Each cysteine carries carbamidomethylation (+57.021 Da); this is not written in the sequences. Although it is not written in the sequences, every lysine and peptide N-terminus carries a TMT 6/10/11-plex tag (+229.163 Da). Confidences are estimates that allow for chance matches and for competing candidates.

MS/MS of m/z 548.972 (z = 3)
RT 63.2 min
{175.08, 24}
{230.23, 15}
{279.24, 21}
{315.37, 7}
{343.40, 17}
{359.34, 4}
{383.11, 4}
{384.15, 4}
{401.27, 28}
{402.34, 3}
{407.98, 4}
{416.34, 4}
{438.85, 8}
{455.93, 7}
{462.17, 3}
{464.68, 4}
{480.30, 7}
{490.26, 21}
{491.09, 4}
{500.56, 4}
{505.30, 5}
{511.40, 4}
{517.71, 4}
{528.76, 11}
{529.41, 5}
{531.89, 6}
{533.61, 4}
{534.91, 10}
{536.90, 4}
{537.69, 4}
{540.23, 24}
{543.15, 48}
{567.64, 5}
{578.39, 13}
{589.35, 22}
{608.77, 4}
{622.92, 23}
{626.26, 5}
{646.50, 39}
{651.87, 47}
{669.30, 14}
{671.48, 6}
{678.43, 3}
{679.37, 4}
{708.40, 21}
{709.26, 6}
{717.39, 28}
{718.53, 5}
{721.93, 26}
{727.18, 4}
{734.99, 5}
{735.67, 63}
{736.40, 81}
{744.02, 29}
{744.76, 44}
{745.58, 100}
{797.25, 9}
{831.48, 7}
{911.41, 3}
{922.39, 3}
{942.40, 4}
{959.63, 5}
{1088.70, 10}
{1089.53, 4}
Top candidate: LFVGANQERPER (confidence 99%)
Mods: only the fixed ones; Formula: C69[13C]4H118N21[15N]O21; Share of listed intensity explained: 54%; Bond coverage: 11 of 11; Species: Paratrimastix pyriformis; Neutral mass: 1643.894 Da; Residues the ladder does not order: none
Fragment assignments:
735.67	b11++
543.15	precursor-H2O+++
651.87	y11++
646.50	b4+
401.27	y3+
717.39	b5+
540.23	y4-NH3+
175.08	y1+
622.92	b9++
589.35	b3+
279.24	y4++
490.26	b2+
343.40	b1+
669.30	y5-NH3+
578.39	y10++
528.76	y9++
1088.70	b8+
480.30	b7++
831.48	b6+
315.37	a1+
671.48	b10++
718.53	b5+ isotope
959.63	b7+
464.68	y7++
416.34	b6++
500.56	y8++
491.09	b2+ isotope
1089.53	b8+ isotope
384.15	y3-NH3+
383.11	y3-H2O+
402.34	y3+ isotope

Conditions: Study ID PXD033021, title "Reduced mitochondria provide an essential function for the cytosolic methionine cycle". This sample is of Paratrimastix pyriformis origin. The sample: material: cells; tmt channels: differential centrifugation subcellular fractions (LOPIT). Enzymatic digestion was performed using trypsin. MS/MS on Orbitrap Fusion, fragmentation by CID. The fragment scans are low resolution (about ±0.5 m/z).